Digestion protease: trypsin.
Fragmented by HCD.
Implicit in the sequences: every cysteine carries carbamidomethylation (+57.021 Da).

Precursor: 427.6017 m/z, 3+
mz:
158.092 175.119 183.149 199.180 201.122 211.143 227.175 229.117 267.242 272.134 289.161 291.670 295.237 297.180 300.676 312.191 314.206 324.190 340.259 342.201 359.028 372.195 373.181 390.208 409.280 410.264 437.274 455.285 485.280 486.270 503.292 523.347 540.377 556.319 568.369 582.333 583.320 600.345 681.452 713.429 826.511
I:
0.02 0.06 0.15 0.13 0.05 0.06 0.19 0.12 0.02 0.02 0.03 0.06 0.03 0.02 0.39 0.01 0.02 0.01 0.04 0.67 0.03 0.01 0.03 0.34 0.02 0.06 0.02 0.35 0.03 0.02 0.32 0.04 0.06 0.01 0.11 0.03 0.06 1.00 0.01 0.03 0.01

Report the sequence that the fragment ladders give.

The precursor, m/z 427.6017 with charge state 3+, has neutral mass 1279.783 Da.

We read the y series from the C-terminus, starting from water plus a proton (19.018):
y1 175.119: +156.101 = R
y2 289.161: +114.042 = N
y3 390.208: +101.047 = T
y4 503.292: +113.084 = L/I
y5 600.345: +97.053 = P
y6 713.429: +113.084 = L/I
y7 826.511: +113.082 = L/I
Mass difference, last y ion to MH+: 454.28 = an unresolved gap

b ladder, read from the N-terminal end, beginning with a proton (1.007):
b2 227.175: +226.168 = perhaps L/I + L/I
b3 342.201: +115.026 = D
b4 455.285: +113.084 = L/I
b5 568.369: +113.084 = L/I
b6 681.452: +113.083 = L/I

So far the sequence reads [226.168 Da]DLLLPLTNR, with masses in place of the unread parts. Each L may be isoleucine.

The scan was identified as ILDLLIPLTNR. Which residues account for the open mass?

226.168: IL, 226.168 by calculation
Total: 1279.786 Da calculated, 1279.783 Da from the precursor.

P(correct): 99%
Fragment matches:
175.119 y(1)
289.161 y(2)
390.208 y(3)
503.292 y(4)
600.345 y(5)
300.676 y(5)++
713.429 y(6)
826.511 y(7)
227.175 b(2)
342.201 b(3)
455.285 b(4)
568.369 b(5)
681.452 b(6)
158.092 y(1)-NH3
272.134 y(2)-NH3
372.195 y(3)-H2O
373.181 y(3)-NH3
485.280 y(4)-H2O
486.270 y(4)-NH3
582.333 y(5)-H2O
583.320 y(5)-NH3
291.670 y(5)-H2O++
324.190 b(3)-H2O
437.274 b(4)-H2O
199.180 a(2)
314.206 a(3)
540.377 a(5)
183.149 internal IP-CO
201.122 internal LD-CO
211.143 internal IP
229.117 internal LD
312.191 internal PLT
340.259 internal LLI